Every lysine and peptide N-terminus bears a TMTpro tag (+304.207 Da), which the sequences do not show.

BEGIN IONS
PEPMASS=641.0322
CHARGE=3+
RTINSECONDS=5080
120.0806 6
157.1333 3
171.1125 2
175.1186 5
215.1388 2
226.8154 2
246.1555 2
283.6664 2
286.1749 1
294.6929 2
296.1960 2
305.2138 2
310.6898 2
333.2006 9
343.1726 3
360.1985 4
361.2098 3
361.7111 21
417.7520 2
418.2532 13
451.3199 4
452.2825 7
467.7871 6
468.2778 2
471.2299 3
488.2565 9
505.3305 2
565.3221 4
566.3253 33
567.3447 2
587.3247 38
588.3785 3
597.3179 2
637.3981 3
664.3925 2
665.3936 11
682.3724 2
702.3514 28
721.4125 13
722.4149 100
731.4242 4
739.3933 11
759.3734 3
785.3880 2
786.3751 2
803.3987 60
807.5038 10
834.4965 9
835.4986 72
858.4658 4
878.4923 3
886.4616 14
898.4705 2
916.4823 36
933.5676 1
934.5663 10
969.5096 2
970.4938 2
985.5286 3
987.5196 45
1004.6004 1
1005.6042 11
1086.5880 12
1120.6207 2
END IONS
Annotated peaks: 175.1186 (y1) | 246.1555 (y2) | 360.1985 (y3) | 488.2565 (y4) | 587.3247 (y5) | 702.3514 (y6) | 803.3987 (y7) | 916.4823 (y8) | 987.5196 (y9) | 1086.5880 (y10) | 452.2825 (b1) | 566.3253 (b2) | 665.3936 (b3) | 722.4149 (b4) | 835.4986 (b5) | 934.5663 (b6) | 1005.6042 (b7) | 343.1726 (y3-NH3) | 471.2299 (y4-NH3) | 785.3880 (y7-H2O) | 786.3751 (y7-NH3) | 898.4705 (y8-H2O) | 969.5096 (y9-H2O) | 970.4938 (y9-NH3) | 637.3981 (a3) | 807.5038 (a5) | 171.1125 (internal-GL) | 215.1388 (internal-IT) | 286.1749 (internal-AIT) | 120.0806 (imm(F)) | 305.2138 (tag ion)
ID: FNVGLVAITDVQNAR
Conf.: confident, 99%
Chemical formula: C79[13C]7H142N22[15N]2O25
Monoisotopic mass: 1920.0754 Da
Error: -0.3 ppm
Order not shown by the fragments: none

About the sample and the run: Protease: trypsin. MS/MS acquired on Orbitrap Fusion Lumos.